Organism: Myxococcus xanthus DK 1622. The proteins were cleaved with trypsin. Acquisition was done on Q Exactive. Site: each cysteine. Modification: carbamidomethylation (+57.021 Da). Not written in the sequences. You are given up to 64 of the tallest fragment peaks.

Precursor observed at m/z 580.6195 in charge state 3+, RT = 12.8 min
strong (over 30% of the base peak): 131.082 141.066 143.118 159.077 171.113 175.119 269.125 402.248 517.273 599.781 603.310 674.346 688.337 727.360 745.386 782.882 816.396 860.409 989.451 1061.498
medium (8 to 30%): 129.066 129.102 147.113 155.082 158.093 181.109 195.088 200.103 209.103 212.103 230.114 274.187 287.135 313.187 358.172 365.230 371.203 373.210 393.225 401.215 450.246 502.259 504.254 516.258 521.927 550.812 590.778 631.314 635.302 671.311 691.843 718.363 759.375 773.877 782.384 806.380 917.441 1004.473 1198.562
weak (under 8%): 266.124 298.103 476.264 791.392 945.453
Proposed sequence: GTQALAHGSTGAGNDQVR - 0.99
Chemical formula: C69H114N26O27 | Theoretical neutral mass: 1738.8347 Da | Mass error: +1.1 ppm | Intensity explained: 65% | Backbone bonds with an ion: 16 of 17 | Protein: argininosuccinate synthase (argG, Q1D261) | Taxon: Myxococcus xanthus | Neutral mass: 1738.837 Da | Order taken from the database: G1-T2
Peak annotations:
m/z 129.07: int(GA)
m/z 131.08: a2
m/z 141.07: b2-H2O
m/z 158.09: y1-NH3
m/z 159.08: b2
m/z 175.12: y1
m/z 181.11: int(AH-CO)
m/z 195.09: int(HG)
m/z 200.10: int(QA)
m/z 209.10: int(AH)
m/z 212.10: int(TQ-H2O)
m/z 230.11: int(TQ)
m/z 266.12: int(AHG)
m/z 269.13: b3-H2O
m/z 274.19: y2
m/z 287.14: b3
m/z 313.19: int(QAL)
m/z 358.17: b4
m/z 393.23: int(ALAH)
m/z 402.25: y3
m/z 517.27: y4
m/z 590.78: y12-H2O²⁺
m/z 599.78: y12²⁺
m/z 631.31: y5
m/z 635.30: y13²⁺
m/z 671.31: y6-NH3
m/z 688.34: y6
m/z 691.84: y14²⁺
m/z 718.36: b8-H2O
m/z 727.36: y15²⁺
m/z 759.38: y7
m/z 782.38: y16-H2O²⁺
m/z 782.88: y16-NH3²⁺
m/z 791.39: y16²⁺
m/z 806.38: b9-NH3
m/z 816.40: y8
m/z 917.44: y9
m/z 1004.47: y10
m/z 1061.50: y11
m/z 1198.56: y12